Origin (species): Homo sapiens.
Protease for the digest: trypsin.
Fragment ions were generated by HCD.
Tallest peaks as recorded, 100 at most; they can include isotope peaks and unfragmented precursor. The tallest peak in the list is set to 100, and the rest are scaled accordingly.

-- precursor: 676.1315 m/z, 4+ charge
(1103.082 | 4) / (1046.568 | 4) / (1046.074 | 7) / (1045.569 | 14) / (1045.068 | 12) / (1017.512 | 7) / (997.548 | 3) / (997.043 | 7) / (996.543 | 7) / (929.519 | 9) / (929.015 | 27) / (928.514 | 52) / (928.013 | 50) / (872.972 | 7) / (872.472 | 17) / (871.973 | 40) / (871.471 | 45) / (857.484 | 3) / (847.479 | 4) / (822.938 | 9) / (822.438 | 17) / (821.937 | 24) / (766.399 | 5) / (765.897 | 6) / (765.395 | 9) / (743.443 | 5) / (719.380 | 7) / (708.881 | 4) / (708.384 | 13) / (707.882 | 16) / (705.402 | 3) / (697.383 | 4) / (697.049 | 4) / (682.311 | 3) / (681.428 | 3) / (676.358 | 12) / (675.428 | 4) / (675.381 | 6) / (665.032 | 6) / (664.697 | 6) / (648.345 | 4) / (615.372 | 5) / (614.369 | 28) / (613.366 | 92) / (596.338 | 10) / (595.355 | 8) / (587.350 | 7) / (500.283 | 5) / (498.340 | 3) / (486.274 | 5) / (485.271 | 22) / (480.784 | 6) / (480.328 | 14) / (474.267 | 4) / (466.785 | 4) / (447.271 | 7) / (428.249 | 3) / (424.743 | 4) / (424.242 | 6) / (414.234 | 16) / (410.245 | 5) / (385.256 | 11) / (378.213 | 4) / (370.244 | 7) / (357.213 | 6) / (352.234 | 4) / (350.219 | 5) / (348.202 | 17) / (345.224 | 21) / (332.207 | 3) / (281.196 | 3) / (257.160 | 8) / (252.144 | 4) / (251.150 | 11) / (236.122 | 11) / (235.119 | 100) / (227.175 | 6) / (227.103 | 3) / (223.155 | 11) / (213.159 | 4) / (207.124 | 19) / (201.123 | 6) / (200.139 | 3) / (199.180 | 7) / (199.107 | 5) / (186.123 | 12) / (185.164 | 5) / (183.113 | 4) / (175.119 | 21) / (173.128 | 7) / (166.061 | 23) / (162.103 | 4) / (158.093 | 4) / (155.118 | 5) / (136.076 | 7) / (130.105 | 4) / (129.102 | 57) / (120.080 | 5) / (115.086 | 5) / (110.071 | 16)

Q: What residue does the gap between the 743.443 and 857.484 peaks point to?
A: The gap equals 114.041 and corresponds to asparagine (N), which has a residue mass of 114.043.

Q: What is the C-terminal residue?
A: Arginine, symbol R.

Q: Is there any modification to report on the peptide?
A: Yes. To be listed: carbamidomethylation on C16.

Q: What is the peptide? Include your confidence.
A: KAGKLDPHLVLDQLRC[Carbamidomethyl]NGVLEGIR 0.99

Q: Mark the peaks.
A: 235.119 -> int(PH), 613.366 -> b6, 928.514 -> y16^2+ M+1, 928.013 -> y16^2+, 871.471 -> y15^2+, 871.973 -> y15^2+ M+1, 614.369 -> b6 M+1, 929.015 -> y16^2+ M+2, 821.937 -> y14^2+, 175.119 -> y1, 345.224 -> y3, 207.124 -> int(PH-CO), 348.202 -> int(PHL), 872.472 -> y15^2+ M+2, 822.438 -> y14^2+ M+1, 110.071 -> immonium H, 707.882 -> y12^2+, 414.234 -> int(GKLD), 1045.569 -> y18^2+ M+1, 480.328 -> b5-H2O, 708.384 -> y12^2+ M+1, 186.123 -> int(GK), 1045.068 -> y18^2+, 251.150 -> int(HL), 385.256 -> b4, 223.155 -> int(HL-CO), 236.122 -> int(PH) M+1, 596.338 -> b6-NH3, 929.519 -> y16^2+ M+3, 822.938 -> y14^2+ M+2, 765.395 -> y13^2+, 595.355 -> b6-H2O, 257.160 -> b3, 587.350 -> y5, 872.972 -> y15^2+ M+3, 1017.512 -> y9, 1046.074 -> y18^2+ M+2, 997.043 -> y17^2+ M+1, 447.271 -> int(PHLV), 370.244 -> int(AGKL), 996.543 -> y17^2+, 480.784 -> b9^2+, 765.897 -> y13^2+ M+1, 357.213 -> int(KLD), 424.242 -> b8^2+, 675.381 -> int(PHLVLD), 664.697 -> y17^3+, 665.032 -> y17^3+ M+1, 185.164 -> int(LV-CO), 120.080 -> b3-H2O^2+, 615.372 -> b6 M+2, 766.399 -> y13^2+ M+2, 350.219 -> int(HLV), 743.443 -> y7, 474.267 -> y4, 708.881 -> y12^2+ M+2, 1046.568 -> y18^2+ M+3, 697.049 -> y18^3+, 158.093 -> y1-NH3, 697.383 -> y18^3+ M+1, 183.113 -> b2-NH3, 424.743 -> b8^2+ M+1, 847.479 -> b8, 213.159 -> int(LV), 997.548 -> y17^2+ M+2, 498.340 -> b5, 857.484 -> y8, 200.139 -> b2